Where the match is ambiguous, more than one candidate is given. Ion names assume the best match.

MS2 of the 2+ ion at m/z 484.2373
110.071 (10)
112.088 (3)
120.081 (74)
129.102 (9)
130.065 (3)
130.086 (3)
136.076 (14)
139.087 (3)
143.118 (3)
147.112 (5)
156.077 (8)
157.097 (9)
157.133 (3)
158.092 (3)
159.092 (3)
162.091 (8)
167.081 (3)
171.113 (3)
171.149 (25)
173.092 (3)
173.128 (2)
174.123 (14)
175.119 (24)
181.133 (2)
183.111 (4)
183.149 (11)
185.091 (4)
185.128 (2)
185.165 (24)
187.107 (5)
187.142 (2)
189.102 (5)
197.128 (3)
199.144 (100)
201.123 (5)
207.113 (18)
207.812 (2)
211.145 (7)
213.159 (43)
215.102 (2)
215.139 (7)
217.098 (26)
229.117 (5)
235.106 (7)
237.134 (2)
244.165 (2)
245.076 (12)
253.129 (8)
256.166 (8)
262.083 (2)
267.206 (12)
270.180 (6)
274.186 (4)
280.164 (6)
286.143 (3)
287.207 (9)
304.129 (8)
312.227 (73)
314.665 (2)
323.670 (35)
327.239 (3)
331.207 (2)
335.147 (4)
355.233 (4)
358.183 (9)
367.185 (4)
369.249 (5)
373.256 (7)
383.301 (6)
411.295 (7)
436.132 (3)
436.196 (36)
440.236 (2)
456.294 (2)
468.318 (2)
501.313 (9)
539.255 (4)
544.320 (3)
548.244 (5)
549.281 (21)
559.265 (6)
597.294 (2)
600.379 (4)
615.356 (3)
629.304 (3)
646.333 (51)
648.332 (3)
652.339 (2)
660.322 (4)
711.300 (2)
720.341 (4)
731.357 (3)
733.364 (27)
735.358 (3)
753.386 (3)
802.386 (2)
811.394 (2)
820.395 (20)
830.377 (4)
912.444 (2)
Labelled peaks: y1 +R = 175.119, y2 +C(+57.02) = 335.147, y3 +T = 436.196, y4 +I = 549.281, y5 +P = 646.333, y5^2 = 323.670, y6 +S = 733.364, y6^2 = 367.185, y7 +S = 820.395, b2 +FS = 235.106, y1-NH3 = 158.092, y5-NH3 = 629.304, y5-H2O^2 = 314.665, y6-H2O^2 = 358.183, y7-H2O = 802.386, b2-H2O = 217.098, b3-H2O = 304.129, a2 = 207.113, immonium R-NH3 = 112.088, immonium F = 120.081
Putative IDs:
- FSSPITC(+57.02)R	very high
Modifications: carbamidomethylation on C7 | Precursor mass error: +0.8 ppm | Backbone bonds with an ion: 7 of 7 | Precursor neutral mass: 966.460 Da | Residues the ladder does not order: none

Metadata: Digestion was done with trypsin. Mass spectrometer Q Exactive, fragmentation HCD.